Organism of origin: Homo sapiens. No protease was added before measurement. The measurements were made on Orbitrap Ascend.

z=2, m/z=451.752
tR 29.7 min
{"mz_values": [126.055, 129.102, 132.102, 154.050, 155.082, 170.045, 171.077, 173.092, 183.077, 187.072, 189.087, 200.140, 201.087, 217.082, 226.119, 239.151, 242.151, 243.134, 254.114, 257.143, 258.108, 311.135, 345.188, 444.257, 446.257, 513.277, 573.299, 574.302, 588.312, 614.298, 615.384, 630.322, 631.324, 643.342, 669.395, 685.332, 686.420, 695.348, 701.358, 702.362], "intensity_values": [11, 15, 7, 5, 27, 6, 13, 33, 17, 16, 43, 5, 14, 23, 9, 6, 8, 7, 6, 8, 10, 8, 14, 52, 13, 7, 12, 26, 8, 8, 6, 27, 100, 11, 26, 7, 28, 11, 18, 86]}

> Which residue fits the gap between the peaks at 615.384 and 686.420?
That is a gap of 71.036, so it matches alanine (A) (residue mass 71.037).

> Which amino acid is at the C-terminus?
Leucine or isoleucine (L/I)

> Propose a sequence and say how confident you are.
#1 SEAKVQQL (firm)

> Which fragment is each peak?
- 132.10: y(1)
- 615.38: y(5)
- 686.42: y(6)
- 217.08: b(2)
- 643.34: b(6)
- 242.15: y(2)-H2O
- 243.13: y(2)-NH3
- 669.40: y(6)-NH3
- 189.09: a(2)

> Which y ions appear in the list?
y1, y5 and y6.

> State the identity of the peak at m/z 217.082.
The peak at m/z 217.082 is b(2): the first 2 residues (SE), charge 1+.

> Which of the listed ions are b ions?
b2 and b6.